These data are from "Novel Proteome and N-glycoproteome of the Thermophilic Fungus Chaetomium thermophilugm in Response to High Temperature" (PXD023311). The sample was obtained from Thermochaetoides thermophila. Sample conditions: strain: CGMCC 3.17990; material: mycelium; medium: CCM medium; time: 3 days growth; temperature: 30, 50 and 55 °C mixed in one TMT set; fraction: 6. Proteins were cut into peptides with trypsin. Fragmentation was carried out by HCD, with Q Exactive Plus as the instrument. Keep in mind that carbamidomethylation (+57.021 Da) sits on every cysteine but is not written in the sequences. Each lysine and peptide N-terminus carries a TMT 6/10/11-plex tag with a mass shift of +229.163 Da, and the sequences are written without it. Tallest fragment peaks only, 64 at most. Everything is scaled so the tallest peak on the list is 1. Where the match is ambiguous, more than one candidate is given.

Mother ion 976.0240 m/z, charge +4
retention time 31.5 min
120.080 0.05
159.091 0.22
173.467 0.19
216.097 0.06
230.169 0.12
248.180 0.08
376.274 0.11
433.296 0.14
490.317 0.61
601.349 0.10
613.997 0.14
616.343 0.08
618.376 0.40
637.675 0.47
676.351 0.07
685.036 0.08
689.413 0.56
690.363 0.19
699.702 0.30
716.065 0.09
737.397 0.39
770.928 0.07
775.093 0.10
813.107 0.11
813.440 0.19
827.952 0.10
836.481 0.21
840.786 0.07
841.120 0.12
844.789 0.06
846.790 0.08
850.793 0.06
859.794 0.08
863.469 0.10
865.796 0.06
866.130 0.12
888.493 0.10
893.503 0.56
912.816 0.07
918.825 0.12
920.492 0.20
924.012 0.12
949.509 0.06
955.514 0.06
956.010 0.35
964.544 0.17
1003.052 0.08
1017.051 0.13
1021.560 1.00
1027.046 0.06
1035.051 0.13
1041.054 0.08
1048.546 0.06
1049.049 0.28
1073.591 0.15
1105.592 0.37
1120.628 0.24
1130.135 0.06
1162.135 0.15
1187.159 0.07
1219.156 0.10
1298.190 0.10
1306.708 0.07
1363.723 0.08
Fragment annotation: y1 376.27 | y2 433.30 | y3 490.32 | y4 618.38 | y5 689.41 | y6 836.48 | y7 893.50 | y8 964.54 | y9 1021.56 | y10 1120.63 | y11 1306.71 | y12 1363.72 | b4 676.35 | b9 2+ 770.93 | b10 2+ 827.95 | b11 2+ 863.47 | b12 2+ 920.49 | b12 3+ 614.00 | b13 2+ 956.01 | b13 3+ 637.68 | b14 2+ 1049.05 | b14 3+ 699.70 | b15 2+ 1105.59 | b15 3+ 737.40 | b16 2+ 1162.14 | b16 3+ 775.09 | b17 2+ 1219.16 | b17 3+ 813.11 | b18 3+ 846.79 | b19 2+ 1298.19 | b19 3+ 865.80 | y4-NH3 601.35 | int(NT) 216.10 | F immonium 120.08 | W immonium 159.09 | whole tag 230.17 | b17 3+ isotope 813.44 | b19 3+ isotope 866.13
Best hit: M(+15.99)LADKIEQHNANAWLLNTGWVGAGFAQGGK
Probability correct: 99%
Modifications: oxidation on M1 | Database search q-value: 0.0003 | Protein match: Phosphoenolpyruvate carboxykinase (ATP) (CTHT_0044390, G0S935) | Location: 473-502 | Protein's organism: Chaetomium thermophilum